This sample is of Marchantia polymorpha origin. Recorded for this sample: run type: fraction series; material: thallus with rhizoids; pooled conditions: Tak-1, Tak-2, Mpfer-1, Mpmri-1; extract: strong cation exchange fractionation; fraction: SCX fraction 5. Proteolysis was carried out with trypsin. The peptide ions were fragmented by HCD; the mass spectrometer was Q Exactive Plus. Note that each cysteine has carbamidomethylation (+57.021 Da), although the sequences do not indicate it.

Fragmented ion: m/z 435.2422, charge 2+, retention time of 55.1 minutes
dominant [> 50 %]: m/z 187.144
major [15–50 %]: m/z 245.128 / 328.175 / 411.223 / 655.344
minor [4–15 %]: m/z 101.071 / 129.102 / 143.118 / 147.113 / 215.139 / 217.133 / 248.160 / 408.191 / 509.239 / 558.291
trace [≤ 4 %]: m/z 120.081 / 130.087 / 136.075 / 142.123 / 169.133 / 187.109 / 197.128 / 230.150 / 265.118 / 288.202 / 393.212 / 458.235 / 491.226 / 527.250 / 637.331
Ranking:
1. TLPFYTK, 99%
Modified residues: none; Chemical formula: C43H64N8O11; Calculated monoisotopic mass: 868.4695 Da; Explained intensity: 92%; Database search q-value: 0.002; From protein: Aminopeptidase (AXG93_1193s1200, A0A176WNE6); Residues: 287-293
Fragment annotation:
F immonium 120.081
y_1-H2O+ 129.102
y_1-NH3+ 130.087
Y immonium 136.075
y_1+ 147.113
a_2+ 187.144
b_2-H2O+ 197.128
b_2+ 215.139
internal PF-CO 217.133
y_2-H2O+ 230.150
internal PF 245.128
y_2+ 248.160
internal YT 265.118
y_5++ 328.175
y_3-H2O+ 393.212
internal PFY 408.191
y_3+ 411.223
internal PFYT 509.239
y_4+ 558.291
y_5-H2O+ 637.331
y_5+ 655.344